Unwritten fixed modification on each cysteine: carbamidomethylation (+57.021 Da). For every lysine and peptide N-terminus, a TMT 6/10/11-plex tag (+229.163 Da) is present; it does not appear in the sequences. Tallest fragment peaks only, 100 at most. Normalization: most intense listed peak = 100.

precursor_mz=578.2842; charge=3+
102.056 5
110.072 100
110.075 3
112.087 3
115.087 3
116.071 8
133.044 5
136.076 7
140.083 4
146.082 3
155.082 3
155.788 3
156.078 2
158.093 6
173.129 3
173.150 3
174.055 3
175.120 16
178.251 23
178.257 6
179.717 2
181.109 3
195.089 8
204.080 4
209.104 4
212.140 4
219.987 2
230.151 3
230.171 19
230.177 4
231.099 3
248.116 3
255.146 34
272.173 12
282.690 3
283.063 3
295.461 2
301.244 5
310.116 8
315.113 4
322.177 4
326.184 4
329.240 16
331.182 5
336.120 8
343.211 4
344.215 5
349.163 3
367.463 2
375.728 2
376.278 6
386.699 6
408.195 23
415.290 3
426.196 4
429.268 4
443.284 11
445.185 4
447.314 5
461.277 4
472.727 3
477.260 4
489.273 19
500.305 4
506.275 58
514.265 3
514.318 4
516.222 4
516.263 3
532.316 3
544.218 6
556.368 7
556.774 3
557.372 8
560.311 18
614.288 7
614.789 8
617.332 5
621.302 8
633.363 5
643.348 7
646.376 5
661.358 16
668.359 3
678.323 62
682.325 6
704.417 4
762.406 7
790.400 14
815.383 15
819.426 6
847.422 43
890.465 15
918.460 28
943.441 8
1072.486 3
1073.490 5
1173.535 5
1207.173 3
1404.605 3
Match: VCATEGAHGDYAPR (high, 99%)
Mods: only the fixed ones
Elemental formula: C70[13C]4H114N21[15N]O24S
Calculated monoisotopic mass: 1731.8202 Da
Precursor mass error: +6.1 ppm
Bonds covered: 13 of 13
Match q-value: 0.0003
Protein match: Glucokinase (glk, B8G1E1)
Residues: 178-191
Observed mass: 1731.831 Da
Labelled peaks:
- imm E, 102.056
- imm H, 110.072
- imm R-NH3, 112.087
- imm C(cam), 133.044
- imm Y, 136.076
- y1-NH3+, 158.093
- y1+, 175.120
- internal AH-CO, 181.109
- internal HG, 195.089
- internal AH, 209.104
- cleaved tag, 230.171
- internal TE, 231.099
- y2-NH3+, 255.146
- y2+, 272.173
- a1+, 301.244
- internal HGD, 310.116
- y3-NH3+, 326.184
- b1+, 329.240
- internal GDY, 336.120
- y3+, 343.211
- y7++, 408.195
- a2+, 461.277
- b2+, 489.273
- y4+, 506.275
- a3+, 532.316
- b9++, 556.774
- b3+, 560.311
- b10++, 614.288
- b10++ isotope, 614.789
- y5+, 621.302
- a4+, 633.363
- b4-H2O+, 643.348
- b4+, 661.358
- y6+, 678.323
- a5+, 762.406
- b5+, 790.400
- y7+, 815.383
- a6+, 819.426
- b6+, 847.422
- a7+, 890.465
- b7+, 918.460
- y9+, 943.441
- y10+, 1072.486
- y11+, 1173.535
- y13+, 1404.605

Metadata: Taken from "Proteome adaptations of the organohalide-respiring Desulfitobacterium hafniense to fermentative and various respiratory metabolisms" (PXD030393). The biological source of the sample is Desulfitobacterium hafniense DCB-2. Experimental condition: strain: DCB-2; material: cells; extract: OFF-Gel peptide fraction; fraction: 05. Proteins were proteolysed with trypsin. Mass spectrometer Orbitrap Fusion Lumos, fragmentation HCD.